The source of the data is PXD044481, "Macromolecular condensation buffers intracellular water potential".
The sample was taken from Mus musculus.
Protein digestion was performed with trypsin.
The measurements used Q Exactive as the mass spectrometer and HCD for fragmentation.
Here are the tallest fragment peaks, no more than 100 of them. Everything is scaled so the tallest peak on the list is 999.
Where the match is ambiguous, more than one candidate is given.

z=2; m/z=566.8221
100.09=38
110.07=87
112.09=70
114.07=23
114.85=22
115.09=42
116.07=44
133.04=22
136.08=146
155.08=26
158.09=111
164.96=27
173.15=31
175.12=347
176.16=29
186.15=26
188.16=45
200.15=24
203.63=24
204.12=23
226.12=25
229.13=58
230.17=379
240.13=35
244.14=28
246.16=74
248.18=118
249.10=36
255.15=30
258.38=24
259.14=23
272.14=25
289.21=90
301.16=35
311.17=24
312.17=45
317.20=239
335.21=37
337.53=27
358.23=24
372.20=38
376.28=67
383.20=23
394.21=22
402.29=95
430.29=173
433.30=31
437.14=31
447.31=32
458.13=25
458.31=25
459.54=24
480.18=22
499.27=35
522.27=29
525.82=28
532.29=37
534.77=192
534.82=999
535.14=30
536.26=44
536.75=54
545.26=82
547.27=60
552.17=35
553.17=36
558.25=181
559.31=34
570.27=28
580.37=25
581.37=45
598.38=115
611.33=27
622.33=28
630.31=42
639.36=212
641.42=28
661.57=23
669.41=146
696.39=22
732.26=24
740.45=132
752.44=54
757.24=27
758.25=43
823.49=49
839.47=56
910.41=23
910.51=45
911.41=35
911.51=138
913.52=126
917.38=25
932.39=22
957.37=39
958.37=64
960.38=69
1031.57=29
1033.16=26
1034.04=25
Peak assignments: 112.09 imm. R-NH3, 158.09 y1-NH3, 175.12 y1, 229.13 y2-NH3, 230.17 cleaved tag, 240.13 int(PAA), 246.16 y2, 289.21 a1, 311.17 int(PAAA), 317.20 b1, 402.29 a2, 430.29 b2, 534.82 precursor-CH4SO^2, 580.37 b4-H2O, 598.38 b4, 639.36 y7-CH4SO, 641.42 a5, 669.41 b5, 740.45 b6, 752.44 y8-CH4SO, 823.49 b7-CH4SO
Peptide call: [+229.1629]-SLPAAAM[+15.9949]AR
Certainty: high
Modifications: a TMT 6/10/11-plex tag on the N-terminus and oxidation on M7
Theoretical neutral mass: 1131.6273 Da
Precursor error: +2.1 ppm
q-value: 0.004
Measured neutral mass: 1131.630 Da
Residues the ladder does not order: P3-A4